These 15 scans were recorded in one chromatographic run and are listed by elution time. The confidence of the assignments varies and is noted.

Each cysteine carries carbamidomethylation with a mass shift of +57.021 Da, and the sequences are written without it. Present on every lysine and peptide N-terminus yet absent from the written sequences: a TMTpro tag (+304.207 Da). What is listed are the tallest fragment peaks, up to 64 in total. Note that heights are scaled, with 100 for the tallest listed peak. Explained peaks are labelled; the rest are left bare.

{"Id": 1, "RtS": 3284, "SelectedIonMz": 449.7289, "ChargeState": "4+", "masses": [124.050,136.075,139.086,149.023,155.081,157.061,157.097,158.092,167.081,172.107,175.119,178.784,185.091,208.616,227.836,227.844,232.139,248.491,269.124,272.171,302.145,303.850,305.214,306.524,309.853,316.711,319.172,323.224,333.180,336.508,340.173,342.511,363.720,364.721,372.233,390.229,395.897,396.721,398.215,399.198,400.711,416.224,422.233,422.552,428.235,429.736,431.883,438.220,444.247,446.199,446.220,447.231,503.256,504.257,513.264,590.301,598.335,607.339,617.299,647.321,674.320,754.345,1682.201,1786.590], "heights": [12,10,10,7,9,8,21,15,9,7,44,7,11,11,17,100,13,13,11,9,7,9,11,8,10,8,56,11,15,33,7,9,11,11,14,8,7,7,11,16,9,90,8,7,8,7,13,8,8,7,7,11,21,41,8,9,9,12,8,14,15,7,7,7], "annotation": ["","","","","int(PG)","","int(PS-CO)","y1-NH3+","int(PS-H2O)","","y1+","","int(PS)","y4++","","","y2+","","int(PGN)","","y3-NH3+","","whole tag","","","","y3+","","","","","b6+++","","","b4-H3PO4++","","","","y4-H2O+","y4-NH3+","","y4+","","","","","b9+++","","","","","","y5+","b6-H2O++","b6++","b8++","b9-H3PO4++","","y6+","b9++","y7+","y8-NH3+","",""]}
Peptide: GRRS[+79.9663]PSPGNSPSGR, probability 0.95

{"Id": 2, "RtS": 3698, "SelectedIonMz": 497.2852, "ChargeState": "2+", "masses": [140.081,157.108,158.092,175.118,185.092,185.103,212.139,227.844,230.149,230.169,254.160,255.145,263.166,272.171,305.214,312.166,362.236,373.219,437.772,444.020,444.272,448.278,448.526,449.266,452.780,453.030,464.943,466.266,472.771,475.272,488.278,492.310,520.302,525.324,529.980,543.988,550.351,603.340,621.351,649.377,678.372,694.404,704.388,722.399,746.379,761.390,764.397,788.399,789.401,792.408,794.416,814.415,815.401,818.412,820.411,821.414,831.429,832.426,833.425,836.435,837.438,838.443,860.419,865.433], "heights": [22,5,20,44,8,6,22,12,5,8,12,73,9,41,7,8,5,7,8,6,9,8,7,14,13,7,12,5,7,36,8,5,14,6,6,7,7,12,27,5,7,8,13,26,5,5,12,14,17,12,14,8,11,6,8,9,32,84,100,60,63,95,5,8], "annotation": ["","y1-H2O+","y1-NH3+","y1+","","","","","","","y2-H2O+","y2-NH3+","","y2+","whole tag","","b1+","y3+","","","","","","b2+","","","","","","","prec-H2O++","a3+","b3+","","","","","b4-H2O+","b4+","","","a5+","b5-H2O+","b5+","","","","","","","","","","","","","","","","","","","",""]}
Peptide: GSATTPR, probability 0.99

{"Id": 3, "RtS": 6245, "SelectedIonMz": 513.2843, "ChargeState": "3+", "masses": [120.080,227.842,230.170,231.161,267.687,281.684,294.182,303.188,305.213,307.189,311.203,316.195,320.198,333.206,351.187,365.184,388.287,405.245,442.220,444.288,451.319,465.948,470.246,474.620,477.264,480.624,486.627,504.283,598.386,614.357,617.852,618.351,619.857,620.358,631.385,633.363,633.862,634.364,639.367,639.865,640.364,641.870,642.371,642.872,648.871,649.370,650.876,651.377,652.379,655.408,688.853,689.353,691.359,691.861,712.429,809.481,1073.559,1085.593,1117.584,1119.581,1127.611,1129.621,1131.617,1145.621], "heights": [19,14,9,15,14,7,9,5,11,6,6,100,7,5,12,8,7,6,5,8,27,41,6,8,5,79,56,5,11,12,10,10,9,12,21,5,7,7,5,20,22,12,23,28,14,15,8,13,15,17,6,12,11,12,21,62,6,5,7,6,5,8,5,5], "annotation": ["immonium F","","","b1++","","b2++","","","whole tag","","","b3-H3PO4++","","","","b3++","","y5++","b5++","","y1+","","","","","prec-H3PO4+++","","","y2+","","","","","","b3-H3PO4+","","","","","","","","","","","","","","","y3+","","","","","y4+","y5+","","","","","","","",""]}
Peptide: RTS[+79.9663]PGGFK, probability 0.98

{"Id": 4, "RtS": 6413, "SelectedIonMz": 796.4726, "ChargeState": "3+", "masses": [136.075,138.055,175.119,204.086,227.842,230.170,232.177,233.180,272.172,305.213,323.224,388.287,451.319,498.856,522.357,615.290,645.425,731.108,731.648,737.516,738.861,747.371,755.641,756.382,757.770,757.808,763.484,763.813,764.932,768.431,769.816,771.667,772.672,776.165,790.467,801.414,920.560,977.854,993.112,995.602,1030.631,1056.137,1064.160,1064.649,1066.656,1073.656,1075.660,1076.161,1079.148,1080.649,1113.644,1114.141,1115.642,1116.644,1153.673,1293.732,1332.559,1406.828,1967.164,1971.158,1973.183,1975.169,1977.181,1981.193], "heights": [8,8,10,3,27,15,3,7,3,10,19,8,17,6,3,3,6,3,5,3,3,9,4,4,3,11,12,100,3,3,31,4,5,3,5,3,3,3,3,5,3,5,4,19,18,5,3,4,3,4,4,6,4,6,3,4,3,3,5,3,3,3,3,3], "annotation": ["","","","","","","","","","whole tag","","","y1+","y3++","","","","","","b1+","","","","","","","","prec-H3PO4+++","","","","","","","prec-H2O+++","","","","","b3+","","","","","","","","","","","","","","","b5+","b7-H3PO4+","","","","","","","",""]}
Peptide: KEEGTGT[+79.9663]LKK, probability 0.95; alternatively KEEGT[+79.9663]GTLKK, probability 0.05

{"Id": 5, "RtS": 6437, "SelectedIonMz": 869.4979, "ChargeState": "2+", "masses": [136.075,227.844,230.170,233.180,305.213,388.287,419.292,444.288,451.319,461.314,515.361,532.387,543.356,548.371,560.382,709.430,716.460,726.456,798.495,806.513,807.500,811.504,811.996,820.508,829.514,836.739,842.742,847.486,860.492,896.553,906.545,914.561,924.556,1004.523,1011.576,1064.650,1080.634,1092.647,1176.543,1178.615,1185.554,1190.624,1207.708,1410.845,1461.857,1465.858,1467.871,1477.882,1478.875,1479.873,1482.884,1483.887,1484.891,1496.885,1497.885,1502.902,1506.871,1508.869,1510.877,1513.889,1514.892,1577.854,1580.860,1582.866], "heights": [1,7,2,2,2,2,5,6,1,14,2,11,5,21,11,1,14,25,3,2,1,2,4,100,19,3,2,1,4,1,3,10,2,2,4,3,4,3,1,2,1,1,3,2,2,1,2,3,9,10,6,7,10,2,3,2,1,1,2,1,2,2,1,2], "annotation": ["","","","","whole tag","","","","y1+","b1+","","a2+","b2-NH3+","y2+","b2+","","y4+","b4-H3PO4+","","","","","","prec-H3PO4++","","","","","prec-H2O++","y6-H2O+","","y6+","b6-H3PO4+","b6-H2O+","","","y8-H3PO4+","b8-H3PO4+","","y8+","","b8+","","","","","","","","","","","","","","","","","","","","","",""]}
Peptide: RVPS[+79.9663]PTPAPK, probability 0.99

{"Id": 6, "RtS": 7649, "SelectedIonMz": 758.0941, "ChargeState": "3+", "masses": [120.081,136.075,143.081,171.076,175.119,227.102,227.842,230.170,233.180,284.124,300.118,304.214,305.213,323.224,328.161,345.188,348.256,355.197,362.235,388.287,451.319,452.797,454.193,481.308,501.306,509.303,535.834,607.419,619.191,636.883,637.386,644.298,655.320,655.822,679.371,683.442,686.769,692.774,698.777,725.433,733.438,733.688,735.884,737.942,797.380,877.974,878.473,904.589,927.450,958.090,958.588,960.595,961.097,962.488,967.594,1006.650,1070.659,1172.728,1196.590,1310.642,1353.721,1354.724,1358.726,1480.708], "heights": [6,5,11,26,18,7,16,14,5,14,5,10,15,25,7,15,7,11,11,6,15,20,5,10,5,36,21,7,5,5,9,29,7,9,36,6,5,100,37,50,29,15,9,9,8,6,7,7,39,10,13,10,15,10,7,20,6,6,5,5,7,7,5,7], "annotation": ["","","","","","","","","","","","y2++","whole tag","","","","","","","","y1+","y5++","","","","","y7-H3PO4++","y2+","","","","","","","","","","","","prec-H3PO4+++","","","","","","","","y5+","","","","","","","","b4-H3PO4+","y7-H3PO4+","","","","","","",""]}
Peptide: SKLS[+79.9663]PS[+79.9663]PSLRK, probability 0.45; alternatively S[+79.9663]KLSPS[+79.9663]PSLRK, probability 0.45

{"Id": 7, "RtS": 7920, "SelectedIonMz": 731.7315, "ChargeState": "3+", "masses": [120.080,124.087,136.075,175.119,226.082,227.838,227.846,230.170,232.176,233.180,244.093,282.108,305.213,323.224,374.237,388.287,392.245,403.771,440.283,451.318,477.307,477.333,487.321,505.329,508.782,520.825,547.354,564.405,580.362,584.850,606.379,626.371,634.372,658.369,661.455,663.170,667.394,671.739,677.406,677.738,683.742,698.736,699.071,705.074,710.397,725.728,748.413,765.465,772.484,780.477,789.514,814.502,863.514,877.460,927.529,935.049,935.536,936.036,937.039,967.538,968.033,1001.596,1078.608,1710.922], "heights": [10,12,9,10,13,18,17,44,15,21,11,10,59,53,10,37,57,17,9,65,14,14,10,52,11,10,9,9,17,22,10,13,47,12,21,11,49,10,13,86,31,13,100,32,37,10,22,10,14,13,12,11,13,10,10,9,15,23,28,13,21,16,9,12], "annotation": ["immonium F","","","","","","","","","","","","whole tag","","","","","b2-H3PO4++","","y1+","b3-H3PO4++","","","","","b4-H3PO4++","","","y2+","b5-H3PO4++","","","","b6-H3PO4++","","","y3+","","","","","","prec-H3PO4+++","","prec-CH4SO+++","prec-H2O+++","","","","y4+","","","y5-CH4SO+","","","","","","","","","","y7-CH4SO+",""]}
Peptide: KS[+79.9663]FSQM[+15.9949]ISEK, probability 0.98

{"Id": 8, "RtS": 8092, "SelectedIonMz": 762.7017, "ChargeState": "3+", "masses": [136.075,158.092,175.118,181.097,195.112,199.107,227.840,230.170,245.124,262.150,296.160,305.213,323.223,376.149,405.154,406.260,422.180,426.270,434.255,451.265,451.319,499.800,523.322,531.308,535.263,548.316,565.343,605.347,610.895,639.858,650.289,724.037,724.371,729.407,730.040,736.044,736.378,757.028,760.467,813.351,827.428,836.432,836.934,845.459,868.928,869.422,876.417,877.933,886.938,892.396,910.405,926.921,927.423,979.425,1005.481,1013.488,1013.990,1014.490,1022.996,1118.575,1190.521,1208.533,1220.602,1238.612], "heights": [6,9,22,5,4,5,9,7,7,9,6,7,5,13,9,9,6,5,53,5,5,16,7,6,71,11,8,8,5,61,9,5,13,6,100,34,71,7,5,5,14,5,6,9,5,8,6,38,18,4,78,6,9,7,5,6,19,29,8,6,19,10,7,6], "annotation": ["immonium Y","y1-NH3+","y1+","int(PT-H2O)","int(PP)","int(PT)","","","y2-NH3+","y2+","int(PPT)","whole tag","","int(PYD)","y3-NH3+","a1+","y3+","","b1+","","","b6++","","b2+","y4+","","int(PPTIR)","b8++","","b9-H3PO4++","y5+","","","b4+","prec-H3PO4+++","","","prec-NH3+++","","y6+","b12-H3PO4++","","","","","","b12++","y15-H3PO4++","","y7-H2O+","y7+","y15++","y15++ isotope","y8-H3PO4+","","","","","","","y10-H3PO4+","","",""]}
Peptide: EPPTIRPNS[+79.9663]PYDLCSR, probability 0.99

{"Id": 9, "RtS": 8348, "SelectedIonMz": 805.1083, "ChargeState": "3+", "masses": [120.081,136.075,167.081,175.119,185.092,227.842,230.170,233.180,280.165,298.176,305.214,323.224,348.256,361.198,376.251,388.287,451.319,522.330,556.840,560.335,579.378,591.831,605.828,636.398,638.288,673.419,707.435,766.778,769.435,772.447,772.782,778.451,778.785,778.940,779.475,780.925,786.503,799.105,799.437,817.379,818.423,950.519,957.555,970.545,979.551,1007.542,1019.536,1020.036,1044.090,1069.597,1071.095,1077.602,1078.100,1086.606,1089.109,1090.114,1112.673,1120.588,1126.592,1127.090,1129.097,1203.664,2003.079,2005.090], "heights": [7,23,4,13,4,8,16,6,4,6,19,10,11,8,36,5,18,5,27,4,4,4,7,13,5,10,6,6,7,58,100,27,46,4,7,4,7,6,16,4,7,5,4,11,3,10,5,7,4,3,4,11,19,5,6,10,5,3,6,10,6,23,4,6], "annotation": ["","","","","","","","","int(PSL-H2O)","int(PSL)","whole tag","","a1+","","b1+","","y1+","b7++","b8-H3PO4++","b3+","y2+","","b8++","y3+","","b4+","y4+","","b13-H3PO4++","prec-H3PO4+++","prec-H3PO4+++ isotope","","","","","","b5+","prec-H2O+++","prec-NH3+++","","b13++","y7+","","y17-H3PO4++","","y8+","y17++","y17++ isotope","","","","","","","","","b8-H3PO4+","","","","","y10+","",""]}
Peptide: APSLLTRS[+79.9663]PVGGDAAGQK, probability 0.98

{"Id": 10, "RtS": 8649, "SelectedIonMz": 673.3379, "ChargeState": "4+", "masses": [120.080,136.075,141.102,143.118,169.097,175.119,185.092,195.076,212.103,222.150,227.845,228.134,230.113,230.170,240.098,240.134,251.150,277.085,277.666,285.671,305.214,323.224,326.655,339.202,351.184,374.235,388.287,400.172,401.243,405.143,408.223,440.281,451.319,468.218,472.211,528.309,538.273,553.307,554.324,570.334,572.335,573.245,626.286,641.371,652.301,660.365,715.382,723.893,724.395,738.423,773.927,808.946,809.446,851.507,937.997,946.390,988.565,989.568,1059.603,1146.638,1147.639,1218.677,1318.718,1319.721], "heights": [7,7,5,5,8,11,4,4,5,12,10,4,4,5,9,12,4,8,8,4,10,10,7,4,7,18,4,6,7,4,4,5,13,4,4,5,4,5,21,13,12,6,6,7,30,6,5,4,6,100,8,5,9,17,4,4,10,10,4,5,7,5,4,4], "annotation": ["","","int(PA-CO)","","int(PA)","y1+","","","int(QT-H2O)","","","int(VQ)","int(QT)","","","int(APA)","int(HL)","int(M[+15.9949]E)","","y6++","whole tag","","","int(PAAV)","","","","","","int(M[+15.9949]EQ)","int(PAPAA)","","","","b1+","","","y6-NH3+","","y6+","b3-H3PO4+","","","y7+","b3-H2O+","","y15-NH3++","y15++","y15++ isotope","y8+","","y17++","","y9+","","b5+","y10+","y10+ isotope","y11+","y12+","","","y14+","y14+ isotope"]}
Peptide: S[+79.9663]PTM[+15.9949]EQAVQTASAHLPAPAAVGR, probability 0.99

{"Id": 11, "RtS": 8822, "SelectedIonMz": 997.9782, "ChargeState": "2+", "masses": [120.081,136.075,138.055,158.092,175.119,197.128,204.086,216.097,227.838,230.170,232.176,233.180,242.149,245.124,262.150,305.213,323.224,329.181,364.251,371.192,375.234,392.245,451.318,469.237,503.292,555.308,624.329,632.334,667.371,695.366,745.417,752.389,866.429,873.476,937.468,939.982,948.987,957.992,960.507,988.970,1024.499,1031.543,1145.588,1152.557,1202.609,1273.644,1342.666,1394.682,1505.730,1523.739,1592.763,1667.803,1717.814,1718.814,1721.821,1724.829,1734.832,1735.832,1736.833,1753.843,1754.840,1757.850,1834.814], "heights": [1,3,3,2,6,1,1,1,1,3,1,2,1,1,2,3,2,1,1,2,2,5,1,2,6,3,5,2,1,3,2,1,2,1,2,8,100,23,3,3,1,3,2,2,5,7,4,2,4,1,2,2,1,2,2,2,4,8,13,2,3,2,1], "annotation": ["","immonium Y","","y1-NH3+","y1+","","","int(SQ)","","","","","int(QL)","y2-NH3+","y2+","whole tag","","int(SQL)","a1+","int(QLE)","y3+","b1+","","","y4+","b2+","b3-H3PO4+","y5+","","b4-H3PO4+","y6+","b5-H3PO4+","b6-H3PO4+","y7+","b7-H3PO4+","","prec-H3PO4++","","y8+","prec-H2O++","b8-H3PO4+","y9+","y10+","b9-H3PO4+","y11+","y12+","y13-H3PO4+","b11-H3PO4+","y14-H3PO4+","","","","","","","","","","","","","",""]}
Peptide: SYS[+79.9663]AGNASQLEQLSR, probability 0.99

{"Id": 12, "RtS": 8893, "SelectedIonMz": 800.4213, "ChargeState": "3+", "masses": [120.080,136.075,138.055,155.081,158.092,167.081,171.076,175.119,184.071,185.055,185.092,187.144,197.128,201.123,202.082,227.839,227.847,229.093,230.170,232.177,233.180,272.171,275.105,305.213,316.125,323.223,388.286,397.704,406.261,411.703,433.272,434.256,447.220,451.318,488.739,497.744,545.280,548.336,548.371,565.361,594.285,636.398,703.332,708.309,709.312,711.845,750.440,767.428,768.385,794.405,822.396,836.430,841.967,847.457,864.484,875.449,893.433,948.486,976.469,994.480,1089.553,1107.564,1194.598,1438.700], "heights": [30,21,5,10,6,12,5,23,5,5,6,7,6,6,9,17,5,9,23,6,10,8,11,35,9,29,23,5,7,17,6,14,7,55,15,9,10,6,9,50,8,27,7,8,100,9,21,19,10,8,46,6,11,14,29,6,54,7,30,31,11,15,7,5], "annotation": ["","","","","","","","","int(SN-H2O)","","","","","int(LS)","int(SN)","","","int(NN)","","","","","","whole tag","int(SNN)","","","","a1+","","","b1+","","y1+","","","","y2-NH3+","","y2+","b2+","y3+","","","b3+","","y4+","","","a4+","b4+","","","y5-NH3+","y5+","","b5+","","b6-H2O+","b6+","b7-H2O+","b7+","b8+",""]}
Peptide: ECDIATLSNNLNNANK, probability 0.99

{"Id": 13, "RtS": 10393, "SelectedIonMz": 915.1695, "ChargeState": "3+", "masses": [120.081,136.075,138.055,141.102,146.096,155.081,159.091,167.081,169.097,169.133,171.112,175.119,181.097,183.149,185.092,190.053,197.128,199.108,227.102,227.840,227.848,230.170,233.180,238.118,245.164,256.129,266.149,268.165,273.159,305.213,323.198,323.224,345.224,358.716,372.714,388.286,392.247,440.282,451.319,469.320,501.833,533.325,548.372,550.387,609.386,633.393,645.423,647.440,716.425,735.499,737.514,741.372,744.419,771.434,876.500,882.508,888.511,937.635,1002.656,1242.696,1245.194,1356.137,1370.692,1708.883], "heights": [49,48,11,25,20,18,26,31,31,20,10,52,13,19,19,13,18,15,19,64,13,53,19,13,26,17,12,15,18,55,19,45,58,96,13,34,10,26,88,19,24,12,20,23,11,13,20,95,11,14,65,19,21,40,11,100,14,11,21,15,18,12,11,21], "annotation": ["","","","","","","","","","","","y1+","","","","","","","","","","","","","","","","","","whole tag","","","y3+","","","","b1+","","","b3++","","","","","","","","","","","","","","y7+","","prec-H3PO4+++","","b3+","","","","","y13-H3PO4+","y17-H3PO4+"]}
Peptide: SLKPGALSNSES[+79.9663]IPTIDGLR, probability 0.55; alternatively SLKPGALSNS[+79.9663]ESIPTIDGLR, probability 0.20; alternatively SLKPGALS[+79.9663]NSESIPTIDGLR, probability 0.10

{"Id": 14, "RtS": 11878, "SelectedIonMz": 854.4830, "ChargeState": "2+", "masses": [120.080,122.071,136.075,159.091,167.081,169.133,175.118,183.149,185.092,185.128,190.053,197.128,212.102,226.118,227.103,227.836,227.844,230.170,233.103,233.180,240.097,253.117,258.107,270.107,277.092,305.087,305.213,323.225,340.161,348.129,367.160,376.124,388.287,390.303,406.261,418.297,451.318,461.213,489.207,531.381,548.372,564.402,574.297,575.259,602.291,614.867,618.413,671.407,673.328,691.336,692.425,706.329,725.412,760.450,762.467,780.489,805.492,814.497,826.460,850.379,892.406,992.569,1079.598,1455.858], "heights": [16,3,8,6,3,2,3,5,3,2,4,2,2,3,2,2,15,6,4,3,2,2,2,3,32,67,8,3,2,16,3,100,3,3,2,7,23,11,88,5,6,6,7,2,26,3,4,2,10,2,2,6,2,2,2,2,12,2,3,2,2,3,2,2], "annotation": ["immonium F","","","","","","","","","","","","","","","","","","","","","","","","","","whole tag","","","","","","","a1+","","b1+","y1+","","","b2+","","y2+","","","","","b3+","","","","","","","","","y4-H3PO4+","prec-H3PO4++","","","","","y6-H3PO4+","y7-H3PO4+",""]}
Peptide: ILSPDS[+79.9663]FIK, probability 0.90

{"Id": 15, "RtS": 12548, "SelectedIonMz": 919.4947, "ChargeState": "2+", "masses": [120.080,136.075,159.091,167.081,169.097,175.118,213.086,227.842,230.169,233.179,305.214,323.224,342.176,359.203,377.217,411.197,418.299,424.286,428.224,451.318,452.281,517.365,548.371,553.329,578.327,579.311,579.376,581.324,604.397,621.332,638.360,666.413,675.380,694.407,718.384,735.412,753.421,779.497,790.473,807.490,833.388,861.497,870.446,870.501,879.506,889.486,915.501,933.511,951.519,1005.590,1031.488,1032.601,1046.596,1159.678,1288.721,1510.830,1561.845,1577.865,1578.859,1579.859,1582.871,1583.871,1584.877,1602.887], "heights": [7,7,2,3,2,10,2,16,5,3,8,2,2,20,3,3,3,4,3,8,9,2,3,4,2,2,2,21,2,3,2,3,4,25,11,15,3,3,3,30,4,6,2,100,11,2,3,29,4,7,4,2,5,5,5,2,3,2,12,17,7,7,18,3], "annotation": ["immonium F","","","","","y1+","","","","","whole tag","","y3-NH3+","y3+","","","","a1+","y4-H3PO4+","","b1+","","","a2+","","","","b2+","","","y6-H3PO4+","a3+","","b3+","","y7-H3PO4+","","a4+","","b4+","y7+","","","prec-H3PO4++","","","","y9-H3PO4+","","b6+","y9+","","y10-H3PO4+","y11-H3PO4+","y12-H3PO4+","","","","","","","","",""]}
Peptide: FELLPTPPLS[+79.9663]PSR, probability 0.99

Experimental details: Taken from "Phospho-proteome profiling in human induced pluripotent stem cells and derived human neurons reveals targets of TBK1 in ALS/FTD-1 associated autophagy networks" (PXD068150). Sample source (organism): Homo sapiens. Digestion was done with trypsin. Spectra were acquired by HCD fragmentation.